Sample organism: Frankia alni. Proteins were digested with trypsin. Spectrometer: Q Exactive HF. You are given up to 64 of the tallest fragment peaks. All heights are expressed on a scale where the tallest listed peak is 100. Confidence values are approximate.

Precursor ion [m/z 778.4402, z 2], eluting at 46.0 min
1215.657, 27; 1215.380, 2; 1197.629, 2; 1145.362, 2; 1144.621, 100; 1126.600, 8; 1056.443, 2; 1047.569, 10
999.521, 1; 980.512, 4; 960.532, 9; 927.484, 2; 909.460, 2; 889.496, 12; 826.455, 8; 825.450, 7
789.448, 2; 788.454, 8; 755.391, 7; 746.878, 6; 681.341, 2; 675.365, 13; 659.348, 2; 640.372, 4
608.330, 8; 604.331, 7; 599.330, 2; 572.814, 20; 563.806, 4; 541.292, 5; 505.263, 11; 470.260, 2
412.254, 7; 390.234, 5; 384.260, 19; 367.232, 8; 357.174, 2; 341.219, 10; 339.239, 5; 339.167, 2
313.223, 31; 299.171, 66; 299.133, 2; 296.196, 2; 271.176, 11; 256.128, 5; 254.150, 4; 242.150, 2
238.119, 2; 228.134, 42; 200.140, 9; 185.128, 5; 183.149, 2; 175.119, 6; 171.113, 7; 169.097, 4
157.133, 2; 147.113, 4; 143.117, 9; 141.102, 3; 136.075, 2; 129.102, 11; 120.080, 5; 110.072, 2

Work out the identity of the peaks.
129.102 (y(1)-H2O), 141.102 (AP-CO internal), 143.117 (a(2)), 147.113 (y(1)), 157.133 (IA-CO internal), 169.097 (AP internal), 171.113 (b(2)), 185.128 (IA internal), 200.140 (a(3)), 228.134 (b(3)), 238.119 (APS-H2O internal), 242.150 (GIA internal), 256.128 (APS internal), 299.171 (GGIA internal), 313.223 (a(4)), 341.219 (b(4)), 357.174 (PSAT internal), 384.260 (a(5)), 390.234 (y(4)), 412.254 (b(5)), 470.260 (PSATL internal), 505.263 (y(5)), 563.806 (y(12)-H2O++), 572.814 (y(12)++), 599.330 (y(13)-H2O++), 604.331 (y(6)), 608.330 (y(13)++), 675.365 (y(7)), 788.454 (y(8)), 889.496 (y(9)), 960.532 (y(10)), 1047.569 (y(11)), 1126.600 (y(12)-H2O), 1144.621 (y(12)), 1215.657 (y(13))

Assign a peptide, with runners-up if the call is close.
IGGIAPSATLAVDATAK
Certainty: 99%
Other possibilities: nothing close

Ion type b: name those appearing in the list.
b2, b3, b4 and b5.